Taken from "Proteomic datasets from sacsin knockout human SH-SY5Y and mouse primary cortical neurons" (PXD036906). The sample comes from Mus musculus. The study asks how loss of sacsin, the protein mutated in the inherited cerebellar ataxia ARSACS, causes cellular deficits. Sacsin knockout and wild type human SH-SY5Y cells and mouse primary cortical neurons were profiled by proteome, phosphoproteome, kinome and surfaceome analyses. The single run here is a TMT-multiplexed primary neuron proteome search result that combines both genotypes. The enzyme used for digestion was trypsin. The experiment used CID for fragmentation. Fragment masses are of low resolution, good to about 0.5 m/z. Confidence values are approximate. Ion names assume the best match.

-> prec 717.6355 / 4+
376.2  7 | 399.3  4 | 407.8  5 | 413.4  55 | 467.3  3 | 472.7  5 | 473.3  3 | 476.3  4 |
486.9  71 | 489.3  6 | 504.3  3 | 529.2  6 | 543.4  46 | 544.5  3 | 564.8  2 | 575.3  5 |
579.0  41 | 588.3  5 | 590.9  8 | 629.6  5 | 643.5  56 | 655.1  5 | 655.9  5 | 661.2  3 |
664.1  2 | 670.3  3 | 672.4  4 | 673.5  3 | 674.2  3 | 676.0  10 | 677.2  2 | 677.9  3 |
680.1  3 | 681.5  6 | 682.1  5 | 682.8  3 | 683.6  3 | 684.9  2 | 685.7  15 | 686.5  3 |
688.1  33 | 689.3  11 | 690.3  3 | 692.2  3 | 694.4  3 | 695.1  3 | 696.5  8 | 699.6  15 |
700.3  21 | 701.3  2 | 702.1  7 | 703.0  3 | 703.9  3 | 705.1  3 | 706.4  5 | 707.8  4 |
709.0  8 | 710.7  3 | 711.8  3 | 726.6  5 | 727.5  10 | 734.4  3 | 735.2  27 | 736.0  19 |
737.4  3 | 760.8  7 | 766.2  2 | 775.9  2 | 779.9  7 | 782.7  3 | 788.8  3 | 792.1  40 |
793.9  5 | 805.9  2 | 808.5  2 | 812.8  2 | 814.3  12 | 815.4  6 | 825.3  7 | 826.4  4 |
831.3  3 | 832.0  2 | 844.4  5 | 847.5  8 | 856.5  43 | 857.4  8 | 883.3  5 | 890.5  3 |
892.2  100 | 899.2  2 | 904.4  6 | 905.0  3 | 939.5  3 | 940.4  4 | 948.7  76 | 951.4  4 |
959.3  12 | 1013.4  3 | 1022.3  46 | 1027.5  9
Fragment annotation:
y1	376.2
y2	489.3
y5	814.3
y8++	590.9
y10++	735.2
y11++	792.1
y12++	856.5
y13++	892.2
y14++	948.7
y15++	1022.3
y16+++	727.5
b3	575.3
b5++	413.4
b6++	486.9
b7++	543.4
b8++	579.0
b9++	643.5
b14++	959.3
b15++	1027.5
b15+++	685.7
y12-H2O++	847.5
b10++ or y4-NH3	700.3
y5 isotope	815.4
Likeliest peptide: [+229.1629]-MTLLHFLAELC[+57.0215]ENDHPEVLK[+229.1629] (confidence 0.99)
Elemental formula: C123[13C]8H209N29[15N]2O36S2
Theoretical neutral mass: 2866.5127 Da
Mass error: +0.1 ppm
Source protein: Protein diaphanous homolog 1 (Diaph1, O08808)
Location: 1000-1019
Species: Mus musculus